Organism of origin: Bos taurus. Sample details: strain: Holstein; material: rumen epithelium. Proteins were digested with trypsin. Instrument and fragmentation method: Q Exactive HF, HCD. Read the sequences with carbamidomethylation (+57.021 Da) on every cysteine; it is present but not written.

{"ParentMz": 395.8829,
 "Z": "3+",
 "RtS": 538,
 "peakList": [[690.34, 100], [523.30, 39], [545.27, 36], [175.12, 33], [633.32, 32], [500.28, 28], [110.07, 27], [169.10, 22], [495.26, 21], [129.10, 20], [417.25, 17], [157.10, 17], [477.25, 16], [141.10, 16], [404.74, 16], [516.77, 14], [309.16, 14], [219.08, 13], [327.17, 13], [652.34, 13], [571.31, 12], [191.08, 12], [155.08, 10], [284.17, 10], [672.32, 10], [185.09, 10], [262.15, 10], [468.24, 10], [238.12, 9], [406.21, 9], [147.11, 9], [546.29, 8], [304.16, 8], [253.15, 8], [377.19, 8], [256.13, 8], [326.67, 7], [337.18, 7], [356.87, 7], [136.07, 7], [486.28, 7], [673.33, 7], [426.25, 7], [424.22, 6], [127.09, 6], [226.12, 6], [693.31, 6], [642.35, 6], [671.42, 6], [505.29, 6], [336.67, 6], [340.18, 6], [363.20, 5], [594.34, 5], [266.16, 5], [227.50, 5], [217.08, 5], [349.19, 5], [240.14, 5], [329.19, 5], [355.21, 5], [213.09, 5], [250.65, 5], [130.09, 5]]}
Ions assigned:
y1 +K: 147.11
y2 +H: 284.17
y3 +A: 355.21
y4 +A: 426.25
y5 +P: 523.30
y5²⁺: 262.15
y6 +A: 594.34
b2 +PA: 169.10
b4 +PA: 337.18
b5 +S: 424.22
b6 +A: 495.26
y1-H2O: 129.10
y1-NH3: 130.09
y2-H2O: 266.16
b5-H2O: 406.21
b6-H2O: 477.25
a2: 141.10
internal PAS-H2O: 238.12
internal APA: 240.14
internal PAS: 256.13
internal APAS: 327.17
internal PAAH: 377.19
Imm-H: 110.07
Peptide call: PAPASAPAPAAHK
How sure: 99%
Lower-ranked matches: none close
Calculated mass: 1184.6302 Da; Precursor mass error: -2.8 ppm; Backbone bonds with an ion: 10 of 12; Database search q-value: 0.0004; Source protein: H1.10 linker histone (H1-10, F1MMU4); Position in protein: 268-280; Taxon: Bos taurus; Neutral mass: 1184.627 Da; Cleavage: one end was not made by the enzyme; Order not shown by the fragments: P1-A2, P3-A4